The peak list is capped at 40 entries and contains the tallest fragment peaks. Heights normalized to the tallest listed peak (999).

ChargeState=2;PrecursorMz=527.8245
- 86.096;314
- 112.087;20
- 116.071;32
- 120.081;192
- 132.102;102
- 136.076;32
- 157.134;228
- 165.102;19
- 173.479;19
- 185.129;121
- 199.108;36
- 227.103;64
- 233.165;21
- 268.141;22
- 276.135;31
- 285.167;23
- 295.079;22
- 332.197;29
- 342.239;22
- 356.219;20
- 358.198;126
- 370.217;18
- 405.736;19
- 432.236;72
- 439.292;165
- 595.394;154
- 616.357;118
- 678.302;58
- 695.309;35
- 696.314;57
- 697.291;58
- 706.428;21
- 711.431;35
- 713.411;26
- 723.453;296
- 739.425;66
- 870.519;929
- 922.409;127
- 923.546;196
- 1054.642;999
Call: ALFQRPPLI
ID confidence: near certain, 99%
Modifications: none; Chemical formula: C51H83N13O11; Calculated mass: 1053.6335 Da; Mass error: +0.9 ppm; Protein: H/ACA ribonucleoprotein complex subunit DKC1 (DKC1, O60832); Residues: 179-187; Residues whose order the peaks leave open: A1-L2
What each peak is:
imm. L/I	86.10
imm. R-NH3	112.09
imm. F	120.08
y(1)	132.10
a(2)	157.13
b(2)	185.13
int FQ	276.14
int QR	285.17
b(3)	332.20
y(3)	342.24
b(7)^2	405.74
int FQR	432.24
y(4)	439.29
y(5)	595.39
b(5)	616.36
y(6)-NH3	706.43
b(6)	713.41
y(6)	723.45
y(7)	870.52
b(8)	923.55
precursor	1054.64

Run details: The sample was taken from Homo sapiens. The sample: run type: fraction series; strain: SK-N-MC expressing HLA-A*02:01; material: cells; health: Ewing sarcoma; treatment: untreated; extract: HLA class I peptides (bb7.2 immunoprecipitation); fraction: 1. The analysis was done without digesting the sample with a protease. Run on Orbitrap Fusion.